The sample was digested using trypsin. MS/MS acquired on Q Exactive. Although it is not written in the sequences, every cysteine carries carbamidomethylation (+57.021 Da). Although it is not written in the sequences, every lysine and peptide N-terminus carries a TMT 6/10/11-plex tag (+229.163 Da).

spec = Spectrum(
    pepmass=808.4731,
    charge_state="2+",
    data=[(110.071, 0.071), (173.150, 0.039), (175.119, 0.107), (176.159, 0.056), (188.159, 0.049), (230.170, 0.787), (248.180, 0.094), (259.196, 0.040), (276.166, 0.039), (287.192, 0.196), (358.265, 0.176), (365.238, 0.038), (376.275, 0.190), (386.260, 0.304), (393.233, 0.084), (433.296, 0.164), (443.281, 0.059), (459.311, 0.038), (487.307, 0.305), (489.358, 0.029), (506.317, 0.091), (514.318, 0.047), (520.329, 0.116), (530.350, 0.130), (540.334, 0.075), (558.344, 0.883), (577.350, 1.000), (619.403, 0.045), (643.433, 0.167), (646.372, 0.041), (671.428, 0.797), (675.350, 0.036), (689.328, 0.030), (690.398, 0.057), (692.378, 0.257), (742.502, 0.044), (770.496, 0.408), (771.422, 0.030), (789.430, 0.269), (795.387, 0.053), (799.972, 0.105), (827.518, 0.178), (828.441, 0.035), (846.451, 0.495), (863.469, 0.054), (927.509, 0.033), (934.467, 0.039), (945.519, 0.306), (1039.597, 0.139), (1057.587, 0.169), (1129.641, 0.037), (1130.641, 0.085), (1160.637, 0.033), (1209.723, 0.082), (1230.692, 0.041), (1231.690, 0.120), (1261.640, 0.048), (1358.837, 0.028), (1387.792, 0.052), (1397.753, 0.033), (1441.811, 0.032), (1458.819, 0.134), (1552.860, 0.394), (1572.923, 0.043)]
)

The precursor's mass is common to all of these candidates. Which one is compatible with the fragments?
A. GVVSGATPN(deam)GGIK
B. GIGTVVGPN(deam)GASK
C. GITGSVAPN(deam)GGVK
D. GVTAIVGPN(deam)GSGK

Pick D, GVTAIVGPN(deam)GSGK.

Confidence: 99%
Annotation:
376.28	y1 +K
433.30	y2 +G
520.33	y3 +S
577.35	y4 +G
692.38	y5 +N(deam)
789.43	y6 +P
846.45	y7 +G
945.52	y8 +V
1129.64	y10 +AI
1230.69	y11 +T
287.19	b1 +G
386.26	b2 +V
487.31	b3 +T
558.34	b4 +A
671.43	b5 +I
770.50	b6 +V
827.52	b7 +G
1039.60	b9 +PN(deam)
675.35	y5-NH3
771.42	y6-H2O
828.44	y7-H2O
927.51	y8-H2O
540.33	b4-H2O
259.20	a1
358.27	a2
459.31	a3
530.35	a4
643.43	a5
742.50	a6
230.17	whole tag